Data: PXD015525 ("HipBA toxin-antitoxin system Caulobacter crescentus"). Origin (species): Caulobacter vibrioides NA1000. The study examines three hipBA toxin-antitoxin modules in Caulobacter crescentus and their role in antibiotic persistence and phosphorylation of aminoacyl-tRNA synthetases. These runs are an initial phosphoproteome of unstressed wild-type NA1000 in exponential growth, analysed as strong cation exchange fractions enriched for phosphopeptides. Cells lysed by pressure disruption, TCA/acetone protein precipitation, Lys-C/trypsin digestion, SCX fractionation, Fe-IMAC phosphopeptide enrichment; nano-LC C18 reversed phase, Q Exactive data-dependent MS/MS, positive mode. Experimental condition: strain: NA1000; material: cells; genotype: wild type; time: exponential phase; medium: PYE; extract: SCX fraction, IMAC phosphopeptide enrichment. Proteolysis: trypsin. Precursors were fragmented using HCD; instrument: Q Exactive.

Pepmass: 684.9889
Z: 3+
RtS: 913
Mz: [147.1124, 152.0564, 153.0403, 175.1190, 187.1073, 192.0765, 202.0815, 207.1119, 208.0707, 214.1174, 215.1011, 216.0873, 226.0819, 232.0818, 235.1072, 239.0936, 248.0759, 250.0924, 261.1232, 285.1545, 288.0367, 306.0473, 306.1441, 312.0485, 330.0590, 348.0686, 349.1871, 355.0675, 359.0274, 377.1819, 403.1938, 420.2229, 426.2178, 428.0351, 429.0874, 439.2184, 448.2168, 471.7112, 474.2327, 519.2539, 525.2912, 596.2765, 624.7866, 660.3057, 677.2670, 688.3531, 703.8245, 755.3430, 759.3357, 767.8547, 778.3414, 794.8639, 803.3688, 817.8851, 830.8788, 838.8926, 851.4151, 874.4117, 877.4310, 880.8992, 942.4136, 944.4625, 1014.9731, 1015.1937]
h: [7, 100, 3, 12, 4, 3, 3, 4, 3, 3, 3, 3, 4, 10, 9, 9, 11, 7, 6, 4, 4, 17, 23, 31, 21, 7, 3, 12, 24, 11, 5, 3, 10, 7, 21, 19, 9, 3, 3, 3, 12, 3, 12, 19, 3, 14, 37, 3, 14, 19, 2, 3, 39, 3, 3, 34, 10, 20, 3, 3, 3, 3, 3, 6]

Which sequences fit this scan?
AAYAAAQSAGGAADGDRTAMAR
Assignment confidence: very strong, 99%
Also possible: none close

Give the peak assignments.
y1 (175.12), internal AY-CO (207.11), internal AAA (214.12), internal AY (235.11), b3 (306.14), a4 (349.19), b4 (377.18), a5 (420.22), y8++ (439.22), b5 (448.22), b6 (519.25), y12++ (596.28), y13++ (624.79), y14++ (660.31), y6-NH3 (688.35), y15++ (703.82), y16-NH3++ (759.34), y16++ (767.85), b18-NH3++ (794.86), b18++ (803.37), b19++ (838.89), y19++ (874.41), y8 (877.43)

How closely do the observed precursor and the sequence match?
Computed m/z 684.9887, giving +0.3 ppm error.